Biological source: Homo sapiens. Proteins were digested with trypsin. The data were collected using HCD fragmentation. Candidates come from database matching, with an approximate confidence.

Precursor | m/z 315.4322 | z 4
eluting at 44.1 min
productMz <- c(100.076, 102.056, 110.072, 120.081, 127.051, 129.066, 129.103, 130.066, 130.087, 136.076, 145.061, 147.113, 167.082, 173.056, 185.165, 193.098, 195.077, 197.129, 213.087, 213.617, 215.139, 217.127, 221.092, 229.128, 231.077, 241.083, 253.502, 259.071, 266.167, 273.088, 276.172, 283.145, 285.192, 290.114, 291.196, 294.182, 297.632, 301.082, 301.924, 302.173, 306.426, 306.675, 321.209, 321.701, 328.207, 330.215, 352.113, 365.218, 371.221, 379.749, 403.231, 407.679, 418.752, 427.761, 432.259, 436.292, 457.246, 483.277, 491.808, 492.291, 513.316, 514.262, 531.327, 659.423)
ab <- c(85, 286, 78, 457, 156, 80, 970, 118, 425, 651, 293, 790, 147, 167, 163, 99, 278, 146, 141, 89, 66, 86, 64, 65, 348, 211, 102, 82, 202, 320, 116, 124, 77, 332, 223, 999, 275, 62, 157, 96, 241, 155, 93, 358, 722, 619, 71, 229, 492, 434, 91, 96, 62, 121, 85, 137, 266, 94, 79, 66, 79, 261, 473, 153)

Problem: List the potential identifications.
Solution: EEELVKVREK [99%]

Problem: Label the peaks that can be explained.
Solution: {"147.113": "y1", "432.259": "y3", "531.327": "y4", "266.167": "y4 2+", "659.423": "y5", "330.215": "y5 2+", "379.749": "y6 2+", "253.502": "y6 3+", "436.292": "y7 2+", "291.196": "y7 3+", "129.103": "y1-H2O", "130.087": "y1-NH3", "513.316": "y4-H2O", "321.209": "y5-H2O 2+", "321.701": "y5-NH3 2+", "491.808": "y8-H2O 2+", "241.083": "b2-H2O", "483.277": "b8-H2O 2+", "102.056": "a1"}

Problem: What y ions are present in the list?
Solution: y1, y3, y4, y5, y6 and y7.

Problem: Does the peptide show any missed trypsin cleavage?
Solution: 2 left uncut: after K6 and R8.